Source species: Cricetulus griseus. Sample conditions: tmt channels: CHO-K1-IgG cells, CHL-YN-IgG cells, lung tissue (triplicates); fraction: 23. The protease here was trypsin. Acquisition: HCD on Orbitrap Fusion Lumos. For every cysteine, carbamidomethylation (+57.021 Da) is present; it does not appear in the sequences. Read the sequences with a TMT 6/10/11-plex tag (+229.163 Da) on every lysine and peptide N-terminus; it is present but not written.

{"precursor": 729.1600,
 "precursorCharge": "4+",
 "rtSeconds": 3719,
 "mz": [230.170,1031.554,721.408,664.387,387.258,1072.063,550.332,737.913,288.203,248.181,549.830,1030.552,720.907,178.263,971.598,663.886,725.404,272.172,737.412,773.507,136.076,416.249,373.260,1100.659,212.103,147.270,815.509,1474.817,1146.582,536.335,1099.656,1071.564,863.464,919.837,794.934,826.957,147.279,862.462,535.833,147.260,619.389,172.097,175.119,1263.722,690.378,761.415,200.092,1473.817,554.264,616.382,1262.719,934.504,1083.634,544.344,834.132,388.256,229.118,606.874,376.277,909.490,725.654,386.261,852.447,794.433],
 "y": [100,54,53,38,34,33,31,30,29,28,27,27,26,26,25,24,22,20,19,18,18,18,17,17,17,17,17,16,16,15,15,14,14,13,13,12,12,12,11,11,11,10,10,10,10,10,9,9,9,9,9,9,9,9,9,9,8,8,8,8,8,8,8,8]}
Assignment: WKPPMIDNPNYQGVWKPR (99%)
Modified residues: only the fixed ones; Chemical formula: C128[13C]12H212N31[15N]3O31S; Theoretical neutral mass: 2912.6092 Da; Mass error: +0.6 ppm; Explained intensity: 49%; Backbone bonds with an ion: 11 of 17; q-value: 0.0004; Measured neutral mass: 2912.611 Da
Peaks accounted for:
- 136.076: immonium Y
- 175.119: y1
- 230.170: cleaved tag
- 272.172: y2
- 387.258: b2(2+)
- 388.256: a1
- 416.249: b1
- 549.830: b5(2+)
- 550.332: y7(2+)
- 554.264: int(PPMID)
- 663.886: b7(2+)
- 664.387: b7(2+) M+1
- 720.907: b8(2+)
- 737.412: y10(2+)
- 737.913: y10(2+) M+1
- 773.507: b2
- 794.433: y11(2+)
- 794.934: y11(2+) M+1
- 815.509: y4
- 971.598: y6
- 1099.656: y7
- 1100.659: y7 M+1
- 1262.719: y8
- 1263.722: y8 M+1
- 1473.817: y10
- 1474.817: y10 M+1